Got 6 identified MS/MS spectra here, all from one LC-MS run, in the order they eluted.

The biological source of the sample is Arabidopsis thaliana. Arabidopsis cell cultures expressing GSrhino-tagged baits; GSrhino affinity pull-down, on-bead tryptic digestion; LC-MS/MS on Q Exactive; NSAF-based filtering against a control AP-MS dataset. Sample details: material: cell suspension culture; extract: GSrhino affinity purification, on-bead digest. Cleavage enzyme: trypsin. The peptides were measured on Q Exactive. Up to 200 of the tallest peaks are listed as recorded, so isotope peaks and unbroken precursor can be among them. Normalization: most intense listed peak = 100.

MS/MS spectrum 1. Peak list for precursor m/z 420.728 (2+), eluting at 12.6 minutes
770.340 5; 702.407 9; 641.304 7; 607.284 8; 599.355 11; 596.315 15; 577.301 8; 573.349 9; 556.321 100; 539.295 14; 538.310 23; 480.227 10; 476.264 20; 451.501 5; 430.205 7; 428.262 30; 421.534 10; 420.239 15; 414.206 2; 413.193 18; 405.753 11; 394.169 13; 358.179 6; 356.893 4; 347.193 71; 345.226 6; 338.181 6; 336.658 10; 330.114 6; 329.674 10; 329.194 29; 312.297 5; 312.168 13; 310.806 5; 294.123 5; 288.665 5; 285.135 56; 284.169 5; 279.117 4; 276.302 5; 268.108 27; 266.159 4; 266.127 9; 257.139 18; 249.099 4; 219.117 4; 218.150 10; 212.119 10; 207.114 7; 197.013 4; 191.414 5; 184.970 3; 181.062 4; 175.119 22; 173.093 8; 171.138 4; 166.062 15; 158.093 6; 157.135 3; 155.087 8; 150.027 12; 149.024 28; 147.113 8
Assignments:
  158.093 y1-NH3
  175.119 y1
  257.139 a2
  266.127 int HQ
  285.135 b2
  312.168 y3-NH3
  329.194 y3
  347.193 y6^2
  413.193 b3
  428.262 y4
  539.295 y5-NH3
  556.321 y5
Matches:
1) FHQVPGR	very high, 99%
Bonds covered: 5 of 6
Measured neutral mass: 839.441 Da

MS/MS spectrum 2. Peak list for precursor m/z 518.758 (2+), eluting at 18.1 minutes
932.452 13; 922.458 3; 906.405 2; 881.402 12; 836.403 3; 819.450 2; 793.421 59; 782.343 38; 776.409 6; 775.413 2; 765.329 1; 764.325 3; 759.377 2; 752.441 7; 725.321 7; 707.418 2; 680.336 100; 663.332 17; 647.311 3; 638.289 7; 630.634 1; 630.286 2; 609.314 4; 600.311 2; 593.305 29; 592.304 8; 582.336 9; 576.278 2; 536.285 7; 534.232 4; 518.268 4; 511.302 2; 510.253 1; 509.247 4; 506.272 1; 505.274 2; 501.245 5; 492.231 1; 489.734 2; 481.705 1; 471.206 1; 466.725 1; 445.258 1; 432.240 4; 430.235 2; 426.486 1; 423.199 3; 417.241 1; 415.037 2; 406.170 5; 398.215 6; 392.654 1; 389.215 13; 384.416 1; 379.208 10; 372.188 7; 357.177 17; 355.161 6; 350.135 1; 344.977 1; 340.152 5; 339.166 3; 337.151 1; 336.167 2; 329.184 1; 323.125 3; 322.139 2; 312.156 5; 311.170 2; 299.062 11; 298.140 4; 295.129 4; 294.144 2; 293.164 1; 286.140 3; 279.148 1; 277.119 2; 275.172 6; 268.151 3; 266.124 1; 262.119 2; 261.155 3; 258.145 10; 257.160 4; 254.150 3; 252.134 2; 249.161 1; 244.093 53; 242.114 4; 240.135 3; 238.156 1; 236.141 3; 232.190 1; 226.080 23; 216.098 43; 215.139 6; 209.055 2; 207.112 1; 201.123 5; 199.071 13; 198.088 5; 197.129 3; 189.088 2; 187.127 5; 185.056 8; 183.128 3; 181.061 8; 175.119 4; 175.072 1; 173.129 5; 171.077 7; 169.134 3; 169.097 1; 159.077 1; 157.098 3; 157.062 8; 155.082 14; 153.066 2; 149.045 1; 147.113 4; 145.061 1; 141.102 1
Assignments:
  145.061 int SG
  147.113 y1
  173.129 int IS-CO
  201.123 int IS
  216.098 a2
  226.080 b2-H2O
  244.093 b2
  257.160 y2-H2O
  258.145 y2-NH3
  262.119 int FN
  275.172 y2
  329.184 a3
  339.166 b3-H2O
  340.152 b3-NH3
  357.177 b3
  372.188 y3-NH3
  389.215 y3
  406.170 int SGFN
  536.285 y4
  576.278 y5-NH3
  593.305 y5
  630.286 b6-H2O
  680.336 y6
  775.413 y7-H2O
  793.421 y7
  922.458 y8
Matches:
1) NEISGFNQK	very high, 99%
Bonds covered: 8 of 8
Measured neutral mass: 1035.501 Da
Likely co-fragmented peptide: GVEAVAIHGGK, charge 2, m/z 519.29; its peaks: b2 157.098, y3 261.155, b3 286.140, y4 398.215, y5 511.302, y6 582.336, y8 752.441

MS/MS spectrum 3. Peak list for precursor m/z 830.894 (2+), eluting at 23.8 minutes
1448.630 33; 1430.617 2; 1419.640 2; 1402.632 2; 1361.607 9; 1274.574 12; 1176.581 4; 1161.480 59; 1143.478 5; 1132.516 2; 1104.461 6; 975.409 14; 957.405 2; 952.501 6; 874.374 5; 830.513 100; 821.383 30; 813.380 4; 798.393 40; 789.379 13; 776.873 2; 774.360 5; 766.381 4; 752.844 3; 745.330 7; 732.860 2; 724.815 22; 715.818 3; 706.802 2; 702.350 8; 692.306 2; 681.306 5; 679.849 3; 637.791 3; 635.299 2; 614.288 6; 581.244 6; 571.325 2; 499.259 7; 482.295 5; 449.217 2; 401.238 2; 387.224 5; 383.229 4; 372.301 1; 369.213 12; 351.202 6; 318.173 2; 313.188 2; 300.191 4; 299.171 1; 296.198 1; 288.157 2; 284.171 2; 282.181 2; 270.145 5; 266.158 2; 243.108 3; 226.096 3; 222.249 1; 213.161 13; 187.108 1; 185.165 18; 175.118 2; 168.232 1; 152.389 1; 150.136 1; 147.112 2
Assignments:
  147.112 y1
  185.165 a2
  187.108 int VS
  213.161 b2
  270.145 int SSI-H2O
  282.181 b3-H2O
  284.171 y2
  288.157 int SSI
  300.191 b3
  369.213 b4-H2O
  387.224 b4
  482.295 b5-H2O
  499.259 y4
  581.244 y10^2
  614.288 y5
  637.791 y11^2
  681.306 y12^2
  715.818 y13-H2O^2
  724.815 y13^2
  745.330 y6
  774.360 y14^2
  874.374 y7
  957.405 y8-H2O
  975.409 y8
  1104.461 y9
  1143.478 y10-H2O
  1161.480 y10
  1274.574 y11
  1361.607 y12
  1430.617 y13-H2O
  1448.630 y13
Matches:
1) IVSSIGETEMDSQHK	very high, 99%
Bonds covered: 13 of 14
Measured neutral mass: 1659.773 Da

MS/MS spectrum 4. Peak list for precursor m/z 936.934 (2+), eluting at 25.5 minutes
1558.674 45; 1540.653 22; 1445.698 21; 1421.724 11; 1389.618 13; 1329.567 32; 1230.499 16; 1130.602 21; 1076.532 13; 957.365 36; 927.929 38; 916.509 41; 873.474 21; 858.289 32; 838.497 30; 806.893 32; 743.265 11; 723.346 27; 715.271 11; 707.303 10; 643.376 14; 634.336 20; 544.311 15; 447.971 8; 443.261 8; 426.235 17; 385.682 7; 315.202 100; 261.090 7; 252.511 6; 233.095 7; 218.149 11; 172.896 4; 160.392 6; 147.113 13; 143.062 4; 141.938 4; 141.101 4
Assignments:
  147.113 y1
  218.149 y2
  233.095 a2
  261.090 b2
  315.202 y3
  426.235 y4-NH3
  443.261 y4
  544.311 y5
  634.336 y12^2
  643.376 y6
  715.271 a6
  743.265 b6
  806.893 y15^2
  858.289 b7
  916.509 y9
  927.929 prec-H2O^2
  957.365 b8
  1130.602 y11
  1230.499 b11
  1329.567 b12
  1540.653 b14-H2O
  1558.674 b14
Matches:
1) MEETDHDVSSVVTQPAK	very high, 99%
Bonds covered: 11 of 16
Taxon: Arabidopsis thaliana
Measured neutral mass: 1871.853 Da

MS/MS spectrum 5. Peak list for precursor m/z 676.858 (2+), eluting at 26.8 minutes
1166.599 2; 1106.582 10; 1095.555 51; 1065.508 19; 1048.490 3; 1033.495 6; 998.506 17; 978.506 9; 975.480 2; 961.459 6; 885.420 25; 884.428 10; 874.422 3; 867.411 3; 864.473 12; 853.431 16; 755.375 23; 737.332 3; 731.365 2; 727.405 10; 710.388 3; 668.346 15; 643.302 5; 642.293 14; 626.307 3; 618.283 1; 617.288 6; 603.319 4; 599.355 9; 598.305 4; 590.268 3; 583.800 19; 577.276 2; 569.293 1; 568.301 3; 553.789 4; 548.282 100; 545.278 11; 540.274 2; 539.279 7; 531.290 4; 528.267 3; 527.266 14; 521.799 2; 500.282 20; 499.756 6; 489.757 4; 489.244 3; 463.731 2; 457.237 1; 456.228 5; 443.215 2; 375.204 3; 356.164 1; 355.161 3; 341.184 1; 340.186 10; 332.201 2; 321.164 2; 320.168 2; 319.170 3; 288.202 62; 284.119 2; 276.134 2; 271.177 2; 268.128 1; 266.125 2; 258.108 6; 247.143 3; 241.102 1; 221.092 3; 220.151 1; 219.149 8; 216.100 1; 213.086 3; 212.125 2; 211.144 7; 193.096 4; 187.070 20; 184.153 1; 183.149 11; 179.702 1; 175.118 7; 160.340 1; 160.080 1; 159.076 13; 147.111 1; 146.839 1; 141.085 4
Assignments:
  175.118 y1
  219.149 a2
  220.151 a2 M+1
  247.143 b2
  271.177 y2-NH3
  288.202 y2
  375.204 b3
  489.244 b4
  489.757 y8^2
  500.282 y4
  545.278 y9-NH3^2
  553.789 y9^2
  598.305 a5
  599.355 y5
  603.319 y10^2
  626.307 b5
  668.346 prec-NH3^2
  710.388 y6-NH3
  727.405 y6
  737.332 b6-NH3
  853.431 b7
  864.473 y7
  978.506 y8
  1048.490 b9-NH3
  1065.508 b9
  1106.582 y9
Matches:
1) FVQNHQVPDLR	very high, 99%
Bonds covered: 9 of 10
Measured neutral mass: 1351.701 Da

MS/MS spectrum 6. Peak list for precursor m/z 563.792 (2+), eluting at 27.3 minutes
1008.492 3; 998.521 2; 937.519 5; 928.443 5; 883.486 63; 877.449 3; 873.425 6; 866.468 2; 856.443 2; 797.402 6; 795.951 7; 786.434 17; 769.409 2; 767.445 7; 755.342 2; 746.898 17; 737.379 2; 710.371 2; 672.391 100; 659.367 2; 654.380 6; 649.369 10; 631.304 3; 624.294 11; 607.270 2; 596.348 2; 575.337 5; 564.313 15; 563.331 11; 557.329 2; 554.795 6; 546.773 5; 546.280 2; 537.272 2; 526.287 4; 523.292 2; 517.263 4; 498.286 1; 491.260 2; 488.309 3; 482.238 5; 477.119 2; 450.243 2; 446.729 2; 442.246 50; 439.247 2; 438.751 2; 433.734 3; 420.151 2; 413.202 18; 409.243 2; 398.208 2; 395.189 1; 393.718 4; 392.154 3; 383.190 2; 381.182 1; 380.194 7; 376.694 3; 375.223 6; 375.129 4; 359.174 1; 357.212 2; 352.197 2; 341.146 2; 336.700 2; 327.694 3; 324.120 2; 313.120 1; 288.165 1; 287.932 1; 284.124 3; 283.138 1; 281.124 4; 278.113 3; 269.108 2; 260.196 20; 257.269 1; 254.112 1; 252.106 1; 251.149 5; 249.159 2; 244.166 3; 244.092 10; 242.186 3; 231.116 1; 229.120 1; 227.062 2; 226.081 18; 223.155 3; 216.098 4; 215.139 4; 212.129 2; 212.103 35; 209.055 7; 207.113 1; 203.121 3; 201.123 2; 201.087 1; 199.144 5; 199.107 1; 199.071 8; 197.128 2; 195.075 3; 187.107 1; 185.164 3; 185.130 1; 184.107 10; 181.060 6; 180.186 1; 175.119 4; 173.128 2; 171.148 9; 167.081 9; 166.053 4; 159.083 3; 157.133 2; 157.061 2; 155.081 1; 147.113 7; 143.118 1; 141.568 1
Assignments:
  147.113 y1
  173.128 int SL-CO
  184.107 int NP-CO
  201.123 int SL
  212.103 int NP
  216.098 a2
  226.081 b2-H2O
  229.120 int LD
  242.186 y2-H2O
  244.092 b2
  260.196 y2
  324.120 b3-NH3
  327.694 y6-H2O^2
  336.700 y6^2
  341.146 b3
  357.212 y3-H2O
  375.223 y3
  393.718 y7^2
  413.202 int PSLD
  433.734 y8-NH3^2
  442.246 y8^2
  488.309 y4
  526.287 int PSLDL
  557.329 y5-H2O
  575.337 y5
  624.294 int PNPSLD
  654.380 y6-H2O
  672.391 y6
  769.409 y7-NH3
  786.434 y7
  883.486 y8
Matches:
1) ENPNPSLDLK	very high, 99%
Bonds covered: 8 of 9
Measured neutral mass: 1125.569 Da